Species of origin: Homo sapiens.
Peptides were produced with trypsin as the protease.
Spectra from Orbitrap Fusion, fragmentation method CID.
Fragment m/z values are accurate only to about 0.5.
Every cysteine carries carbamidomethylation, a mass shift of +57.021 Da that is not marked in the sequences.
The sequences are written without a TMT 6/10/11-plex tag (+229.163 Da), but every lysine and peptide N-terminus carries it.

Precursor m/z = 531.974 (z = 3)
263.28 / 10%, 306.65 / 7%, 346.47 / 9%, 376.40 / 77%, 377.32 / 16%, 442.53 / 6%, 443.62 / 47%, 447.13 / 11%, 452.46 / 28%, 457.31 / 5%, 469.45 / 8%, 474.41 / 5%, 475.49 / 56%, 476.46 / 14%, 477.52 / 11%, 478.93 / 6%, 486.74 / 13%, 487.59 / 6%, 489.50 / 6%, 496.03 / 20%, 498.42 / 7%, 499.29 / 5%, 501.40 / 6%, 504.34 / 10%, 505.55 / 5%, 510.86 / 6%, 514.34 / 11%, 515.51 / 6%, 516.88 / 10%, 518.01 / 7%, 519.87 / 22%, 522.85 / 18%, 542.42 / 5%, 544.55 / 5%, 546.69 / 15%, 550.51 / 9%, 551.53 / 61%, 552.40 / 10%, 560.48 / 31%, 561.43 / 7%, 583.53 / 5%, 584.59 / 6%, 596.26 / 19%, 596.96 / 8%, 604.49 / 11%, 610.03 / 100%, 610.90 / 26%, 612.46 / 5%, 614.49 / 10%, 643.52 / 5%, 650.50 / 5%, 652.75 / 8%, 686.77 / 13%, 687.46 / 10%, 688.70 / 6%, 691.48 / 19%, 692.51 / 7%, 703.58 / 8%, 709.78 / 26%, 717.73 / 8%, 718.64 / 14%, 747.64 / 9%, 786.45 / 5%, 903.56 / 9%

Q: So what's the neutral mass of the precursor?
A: 1592.900 Da = 3 × (m/z − 1.00728).

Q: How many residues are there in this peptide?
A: A total of 11 residues.

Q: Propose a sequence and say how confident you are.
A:
- TTEVGSVSEVK (prob. 98%)

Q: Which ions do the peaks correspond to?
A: 346.47 [y(4)(2+)] | 376.40 [y(1)] | 377.32 [y(1) isotope] | 443.62 [b(7)-18(2+)] | 452.46 [b(7)(2+)] | 475.49 [y(2)] | 476.46 [y(2) isotope] | 496.03 [b(8)(2+)] | 551.53 [b(9)-18(2+)] | 560.48 [b(9)(2+)] | 604.49 [y(3)] | 610.03 [b(10)(2+)] | 691.48 [y(4)] | 692.51 [y(4) isotope] | 903.56 [b(7)]

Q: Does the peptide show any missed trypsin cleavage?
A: No missed sites.